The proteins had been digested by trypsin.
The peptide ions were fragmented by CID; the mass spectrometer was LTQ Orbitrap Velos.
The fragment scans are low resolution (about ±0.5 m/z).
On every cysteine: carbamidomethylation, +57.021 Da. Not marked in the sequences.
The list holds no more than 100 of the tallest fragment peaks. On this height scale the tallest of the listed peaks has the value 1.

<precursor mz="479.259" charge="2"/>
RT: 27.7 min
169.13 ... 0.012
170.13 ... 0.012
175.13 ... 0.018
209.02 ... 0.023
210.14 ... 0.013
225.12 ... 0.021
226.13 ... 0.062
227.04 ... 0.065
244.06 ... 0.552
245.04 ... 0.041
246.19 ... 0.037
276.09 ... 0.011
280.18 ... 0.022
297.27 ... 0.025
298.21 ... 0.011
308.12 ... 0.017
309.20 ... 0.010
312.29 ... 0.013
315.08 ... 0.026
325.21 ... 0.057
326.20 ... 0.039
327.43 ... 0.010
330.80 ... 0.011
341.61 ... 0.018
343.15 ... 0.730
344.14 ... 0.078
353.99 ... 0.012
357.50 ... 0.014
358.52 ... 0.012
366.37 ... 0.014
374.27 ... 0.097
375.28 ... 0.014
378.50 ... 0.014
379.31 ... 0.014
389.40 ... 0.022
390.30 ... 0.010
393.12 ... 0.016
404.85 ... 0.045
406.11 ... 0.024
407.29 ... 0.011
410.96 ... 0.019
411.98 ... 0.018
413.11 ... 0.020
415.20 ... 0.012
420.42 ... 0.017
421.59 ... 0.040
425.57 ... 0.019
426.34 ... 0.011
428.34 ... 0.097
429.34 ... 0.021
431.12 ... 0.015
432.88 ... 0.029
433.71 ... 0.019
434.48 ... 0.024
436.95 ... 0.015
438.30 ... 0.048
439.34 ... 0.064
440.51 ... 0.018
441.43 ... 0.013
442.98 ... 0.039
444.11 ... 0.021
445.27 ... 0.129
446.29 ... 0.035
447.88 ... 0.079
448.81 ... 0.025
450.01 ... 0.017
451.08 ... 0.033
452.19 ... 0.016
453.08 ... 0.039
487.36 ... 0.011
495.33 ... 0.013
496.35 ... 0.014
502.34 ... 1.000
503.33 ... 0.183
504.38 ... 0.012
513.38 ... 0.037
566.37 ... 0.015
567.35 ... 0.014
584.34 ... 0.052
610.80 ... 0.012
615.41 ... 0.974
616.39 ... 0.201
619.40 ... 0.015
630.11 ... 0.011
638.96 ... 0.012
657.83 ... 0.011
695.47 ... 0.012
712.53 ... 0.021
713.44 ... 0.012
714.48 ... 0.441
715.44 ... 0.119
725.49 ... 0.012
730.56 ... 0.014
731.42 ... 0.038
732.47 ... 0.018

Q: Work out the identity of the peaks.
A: 226.13 -> b2-H2O, 227.04 -> b2-NH3, 244.06 -> b2, 246.19 -> y2, 325.21 -> b3-H2O, 343.15 -> b3, 374.27 -> y3, 375.28 -> y3 isotope, 428.34 -> a4 or y4-NH3, 438.30 -> b4-H2O, 439.34 -> b4-NH3, 440.51 -> b4-NH3 isotope, 445.27 -> y4, 446.29 -> y4 isotope, 502.34 -> y5, 503.33 -> y5 isotope, 513.38 -> b5, 584.34 -> b6, 615.41 -> y6, 616.39 -> y6 isotope, 712.53 -> b7, 713.44 -> b7 isotope, 714.48 -> y7, 715.44 -> y7 isotope

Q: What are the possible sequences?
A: DQVIGAQAR (confidence 99%)

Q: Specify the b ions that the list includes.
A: b2, b3, b5, b6 and b7.